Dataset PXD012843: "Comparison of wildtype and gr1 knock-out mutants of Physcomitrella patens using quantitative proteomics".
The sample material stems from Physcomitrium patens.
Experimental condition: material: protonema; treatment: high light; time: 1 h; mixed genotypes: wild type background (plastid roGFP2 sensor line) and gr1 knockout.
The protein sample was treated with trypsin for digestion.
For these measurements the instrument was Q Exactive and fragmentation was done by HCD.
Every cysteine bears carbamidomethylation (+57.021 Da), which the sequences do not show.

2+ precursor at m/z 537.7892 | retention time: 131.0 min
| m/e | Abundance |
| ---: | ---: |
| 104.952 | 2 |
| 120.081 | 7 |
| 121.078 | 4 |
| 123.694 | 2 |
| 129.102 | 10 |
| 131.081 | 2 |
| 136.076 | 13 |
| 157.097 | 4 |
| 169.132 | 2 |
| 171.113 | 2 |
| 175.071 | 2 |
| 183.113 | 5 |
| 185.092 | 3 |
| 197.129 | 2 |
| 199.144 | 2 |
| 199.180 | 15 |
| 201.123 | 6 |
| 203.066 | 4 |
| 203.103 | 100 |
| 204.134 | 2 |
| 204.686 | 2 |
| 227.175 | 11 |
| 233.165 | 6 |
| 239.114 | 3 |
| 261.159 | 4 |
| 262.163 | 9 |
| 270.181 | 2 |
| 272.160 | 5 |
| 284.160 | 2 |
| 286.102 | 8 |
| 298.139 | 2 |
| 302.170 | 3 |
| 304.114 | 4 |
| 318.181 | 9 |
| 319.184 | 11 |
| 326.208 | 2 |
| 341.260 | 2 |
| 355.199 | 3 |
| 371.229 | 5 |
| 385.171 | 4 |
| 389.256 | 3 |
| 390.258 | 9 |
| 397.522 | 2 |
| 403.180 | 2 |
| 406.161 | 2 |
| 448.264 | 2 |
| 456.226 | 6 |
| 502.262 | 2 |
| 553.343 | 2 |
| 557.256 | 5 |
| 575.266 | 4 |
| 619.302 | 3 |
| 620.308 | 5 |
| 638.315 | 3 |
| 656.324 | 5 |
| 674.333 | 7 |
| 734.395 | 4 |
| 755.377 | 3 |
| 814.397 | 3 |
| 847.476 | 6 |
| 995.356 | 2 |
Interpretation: SDTVTAVVVPS
Certainty: almost certain
Elemental formula: C46H79N11O18
Calculated monoisotopic mass: 1073.5605 Da
Backbone bonds with an ion: 7 of 10
Assignments: {"internal VP-CO": 169.132, "internal AV": 171.113, "a_2": 175.071, "internal TV-H2O": 183.113, "y_2-H2O": 185.092, "internal VP": 197.129, "internal VV": 199.144, "internal TV": 201.123, "b_2": 203.066, "y_2": 203.103, "internal AVV": 270.181, "internal VTA": 272.160, "y_3-H2O": 284.160, "b_3-H2O": 286.102, "y_3": 302.170, "b_3": 304.114, "internal VTAV": 371.229, "b_4-H2O": 385.171, "b_4": 403.180, "b_6-H2O": 557.256, "b_6": 575.266, "b_7-H2O": 656.324, "b_7": 674.333}